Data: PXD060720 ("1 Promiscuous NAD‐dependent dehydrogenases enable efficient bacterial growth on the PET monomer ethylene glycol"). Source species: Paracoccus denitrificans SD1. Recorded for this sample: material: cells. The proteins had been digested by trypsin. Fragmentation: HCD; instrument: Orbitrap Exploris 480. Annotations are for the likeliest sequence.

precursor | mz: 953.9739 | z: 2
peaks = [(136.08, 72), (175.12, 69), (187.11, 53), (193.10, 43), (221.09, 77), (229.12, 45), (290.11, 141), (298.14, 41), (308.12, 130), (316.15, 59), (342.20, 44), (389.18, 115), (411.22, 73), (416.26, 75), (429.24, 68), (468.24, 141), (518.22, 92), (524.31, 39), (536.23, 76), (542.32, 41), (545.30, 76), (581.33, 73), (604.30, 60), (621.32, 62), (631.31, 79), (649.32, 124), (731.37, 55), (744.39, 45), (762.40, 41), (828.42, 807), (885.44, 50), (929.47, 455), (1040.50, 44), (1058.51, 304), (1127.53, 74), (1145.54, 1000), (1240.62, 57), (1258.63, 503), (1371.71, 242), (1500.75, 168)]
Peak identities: [(136.08, "Y immonium"), (175.12, "y(1)"), (187.11, "internal-SV"), (193.10, "a(2)"), (221.09, "b(2)"), (229.12, "internal-VE"), (290.11, "b(3)-H2O"), (298.14, "internal-SVE-H2O"), (308.12, "b(3)"), (316.15, "internal-SVE"), (342.20, "internal-VEL"), (389.18, "b(4)-H2O"), (416.26, "y(4)"), (429.24, "internal-SVEL"), (518.22, "b(5)-H2O"), (536.23, "b(5)"), (545.30, "y(5)"), (621.32, "a(6)"), (631.31, "b(6)-H2O"), (649.32, "b(6)"), (731.37, "y(7)"), (744.39, "b(7)-H2O"), (762.40, "b(7)"), (828.42, "y(8)"), (929.47, "y(9)"), (1040.50, "y(10)-H2O"), (1058.51, "y(10)"), (1127.53, "y(11)-H2O"), (1145.54, "y(11)"), (1240.62, "y(12)-H2O"), (1258.63, "y(12)"), (1371.71, "y(13)"), (1500.75, "y(14)")]
Candidates, best first:
1. GYSVELLSETPGEEAGIR (0.99)
Modifications: none
Molecular formula: C82H131N21O31
Calculated mass: 1905.9320 Da
Bonds covered: 13 of 17
From protein: Peptide chain release factor 2 (prfB, A1B318)
Observed mass: 1905.933 Da
Stretches of unproven order: G1-Y2, G12-E13, A15-I17